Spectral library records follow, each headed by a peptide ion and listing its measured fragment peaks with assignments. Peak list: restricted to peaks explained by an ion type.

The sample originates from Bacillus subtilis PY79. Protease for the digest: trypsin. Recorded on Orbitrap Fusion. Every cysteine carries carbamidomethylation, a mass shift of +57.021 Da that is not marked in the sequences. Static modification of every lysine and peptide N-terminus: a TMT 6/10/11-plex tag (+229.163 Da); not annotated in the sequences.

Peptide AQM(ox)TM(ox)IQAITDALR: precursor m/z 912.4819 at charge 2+
158.093 / 78 <y1-NH3> | 175.119 / 501 <y1> | 230.171 / 648 <intact tag> | 271.177 / 75 <y2-NH3> | 273.213 / 360 <a1> |
288.120 / 77 <internal TDA> | 301.208 / 579 <b1> | 342.214 / 73 <y3-NH3> | 359.241 / 1000 <y3> | 401.272 / 479 <a2> |
429.267 / 505 <b2> | 474.268 / 129 <y4> | 512.304 / 145 <b3-CH4SO> | 575.316 / 90 <y5> | 613.352 / 211 <b4-CH4SO> |
688.400 / 62 <y6> | 759.438 / 139 <y7> | 760.388 / 156 <b5-CH4SO> | 824.386 / 58 <b5> | 887.496 / 177 <y8> |
983.552 / 60 <y9-NH3> | 1000.580 / 171 <y9> | 1001.535 / 66 <b7-CH4SO> | 1072.568 / 59 <b8-CH4SO> | 1083.617 / 593 <y10-CH4SO> |
1184.664 / 308 <y11-CH4SO>
Chance of being right: 0.99